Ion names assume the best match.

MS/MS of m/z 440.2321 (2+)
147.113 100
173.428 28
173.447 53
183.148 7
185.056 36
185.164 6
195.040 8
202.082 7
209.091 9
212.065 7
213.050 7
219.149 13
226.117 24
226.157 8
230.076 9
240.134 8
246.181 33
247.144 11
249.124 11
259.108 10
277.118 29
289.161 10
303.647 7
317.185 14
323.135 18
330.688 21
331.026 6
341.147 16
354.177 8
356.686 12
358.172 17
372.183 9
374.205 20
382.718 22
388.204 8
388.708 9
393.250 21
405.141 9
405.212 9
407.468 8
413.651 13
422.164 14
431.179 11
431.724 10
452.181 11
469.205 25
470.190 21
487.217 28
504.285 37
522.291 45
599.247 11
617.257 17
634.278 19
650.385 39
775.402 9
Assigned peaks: 147.11 is y1 +K, 246.18 is y2 +V, 393.25 is y3 +F, 522.29 is y4 +E, 650.39 is y5 +K, 382.72 is y6²⁺ +N, 230.08 is b2 +DN, 358.17 is b3 +K, 487.22 is b4 +E, 634.28 is b5 +F, 504.29 is y4-H2O, 317.19 is y5-NH3²⁺, 374.21 is y6-NH3²⁺, 212.07 is b2-H2O, 213.05 is b2-NH3, 341.15 is b3-NH3, 469.21 is b4-H2O, 470.19 is b4-NH3, 617.26 is b5-NH3, 202.08 is a2, 431.72 is parent-NH3²⁺, 219.15 is FV-CO internal, 247.14 is FV internal, 249.12 is EF-CO internal, 259.11 is EF-H2O internal, 277.12 is EF internal, 405.21 is KEF internal
Best hit: DNKEFVK - almost certain, 99%
Share of listed intensity explained: 61%
Bond coverage: 6 of 6
Source protein: Transcription termination factor Rho (rho, Q180Y6)
Neutral mass: 878.450 Da

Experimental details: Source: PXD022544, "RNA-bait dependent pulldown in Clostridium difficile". The sample analysed here came from Clostridioides difficile 630. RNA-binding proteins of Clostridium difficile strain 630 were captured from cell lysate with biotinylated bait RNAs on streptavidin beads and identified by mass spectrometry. Bait RNAs coupled to adaptor-biotin streptavidin Dynabeads M-270; lysate applied, washed, eluted with LDS sample buffer; LC-MS/MS on Orbitrap Fusion. Protease for the digest: trypsin. Mass spectrometer: Orbitrap Fusion. Fragmentation method: HCD.